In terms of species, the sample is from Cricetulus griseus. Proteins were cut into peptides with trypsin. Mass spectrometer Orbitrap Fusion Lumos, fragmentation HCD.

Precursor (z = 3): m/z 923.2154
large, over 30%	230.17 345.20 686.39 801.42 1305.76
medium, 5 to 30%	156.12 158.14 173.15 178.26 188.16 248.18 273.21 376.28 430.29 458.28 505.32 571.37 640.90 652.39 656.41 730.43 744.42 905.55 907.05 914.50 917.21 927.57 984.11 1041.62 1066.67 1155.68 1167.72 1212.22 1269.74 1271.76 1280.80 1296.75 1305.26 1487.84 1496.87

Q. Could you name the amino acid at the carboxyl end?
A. Lysine, symbol K.

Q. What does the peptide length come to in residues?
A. It contains 16 residues.

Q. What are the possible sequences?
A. [TMT6plex]-DLLDDLK[TMT6plex]SELTGK[TMT6plex]FEK[TMT6plex]
Estimated probability: 0.99
Other candidates: none

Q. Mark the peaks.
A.
230.17: cleaved tag
801.42: b_5
345.20: b_1
686.39: b_4
984.11: y_11++
458.28: b_2
376.28: y_1
1041.62: y_12++
1066.67: y_5
1167.72: y_6
652.39: y_3
1496.87: y_9
744.42: b_9++
571.37: b_3
1280.80: y_7
430.29: a_2
505.32: y_2
1212.22: y_15++
914.50: b_6
927.57: y_10++
917.21: precursor-H2O+++
1271.76: b_7
1155.68: y_14++
640.90: y_7++
1487.84: b_9

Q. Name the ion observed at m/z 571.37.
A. The m/z 571.37 peak is b_3, meaning the first 3 residues (DLL), charge 1+.

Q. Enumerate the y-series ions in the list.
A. y1, y2, y3, y5, y6, y7, y9, y10, y11, y12, y14 and y15.